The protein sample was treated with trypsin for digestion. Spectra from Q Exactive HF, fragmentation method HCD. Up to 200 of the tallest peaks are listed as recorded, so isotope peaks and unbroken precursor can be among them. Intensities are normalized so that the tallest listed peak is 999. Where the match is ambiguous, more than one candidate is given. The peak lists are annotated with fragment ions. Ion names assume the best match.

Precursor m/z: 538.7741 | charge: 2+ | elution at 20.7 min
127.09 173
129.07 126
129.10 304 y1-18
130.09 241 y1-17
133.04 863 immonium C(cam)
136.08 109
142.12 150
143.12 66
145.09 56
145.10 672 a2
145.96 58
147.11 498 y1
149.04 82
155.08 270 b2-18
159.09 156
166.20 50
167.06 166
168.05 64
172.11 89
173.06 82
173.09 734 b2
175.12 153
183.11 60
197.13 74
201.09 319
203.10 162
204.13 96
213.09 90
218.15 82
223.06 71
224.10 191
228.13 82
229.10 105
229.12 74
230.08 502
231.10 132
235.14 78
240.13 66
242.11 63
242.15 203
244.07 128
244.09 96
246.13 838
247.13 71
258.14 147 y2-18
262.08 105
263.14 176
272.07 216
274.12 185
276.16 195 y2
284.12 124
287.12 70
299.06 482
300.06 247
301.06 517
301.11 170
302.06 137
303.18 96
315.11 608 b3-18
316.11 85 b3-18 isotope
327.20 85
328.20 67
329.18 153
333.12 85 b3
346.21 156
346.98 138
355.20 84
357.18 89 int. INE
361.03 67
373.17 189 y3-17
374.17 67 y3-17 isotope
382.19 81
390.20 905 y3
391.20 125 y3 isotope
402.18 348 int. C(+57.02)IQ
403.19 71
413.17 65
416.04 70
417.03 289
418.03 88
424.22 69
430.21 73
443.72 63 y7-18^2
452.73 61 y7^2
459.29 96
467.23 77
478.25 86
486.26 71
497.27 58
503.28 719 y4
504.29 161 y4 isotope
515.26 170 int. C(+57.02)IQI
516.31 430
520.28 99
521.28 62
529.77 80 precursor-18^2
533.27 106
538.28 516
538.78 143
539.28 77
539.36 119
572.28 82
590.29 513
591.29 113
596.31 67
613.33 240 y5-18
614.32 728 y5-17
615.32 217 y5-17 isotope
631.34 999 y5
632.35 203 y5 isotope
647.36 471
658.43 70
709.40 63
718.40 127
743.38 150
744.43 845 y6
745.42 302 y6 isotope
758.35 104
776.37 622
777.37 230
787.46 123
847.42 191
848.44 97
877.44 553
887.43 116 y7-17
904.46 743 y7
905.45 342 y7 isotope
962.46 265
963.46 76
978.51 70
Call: ATC(+57.02)IQINEK
Confidence: very high, 99%
Not ruled out: nothing close
Chemical formula: C44H77N13O16S | Calculated monoisotopic mass: 1075.5332 Da | Matched intensity: 45% | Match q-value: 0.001 | Residues whose order the peaks leave open: A1-T2